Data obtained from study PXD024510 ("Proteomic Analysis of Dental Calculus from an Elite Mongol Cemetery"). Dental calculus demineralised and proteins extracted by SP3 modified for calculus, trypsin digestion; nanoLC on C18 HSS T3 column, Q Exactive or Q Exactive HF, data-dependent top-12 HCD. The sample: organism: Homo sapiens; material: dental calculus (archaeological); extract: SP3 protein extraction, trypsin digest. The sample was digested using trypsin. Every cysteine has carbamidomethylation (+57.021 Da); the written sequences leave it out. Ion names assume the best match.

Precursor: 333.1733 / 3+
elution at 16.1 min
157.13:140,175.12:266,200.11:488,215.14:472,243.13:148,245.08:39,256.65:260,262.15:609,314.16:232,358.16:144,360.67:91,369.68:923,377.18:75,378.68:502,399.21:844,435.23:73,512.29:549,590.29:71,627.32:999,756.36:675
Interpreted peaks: y1+ +R 175.12, y2+ +S 262.15, y3+ +H 399.21, y3++ 200.11, y4+ +I 512.29, y4++ 256.65, y5+ +D 627.32, y5++ 314.16, y6+ +E 756.36, y6++ 378.68, y7++ +I 435.23, y6-H2O++ 369.68, IE-CO internal 215.14, IE internal 243.13, ED internal 245.08, IED internal 358.16
Assignment: GAIEDIHSR
ID confidence: secure
Close rivals: none close
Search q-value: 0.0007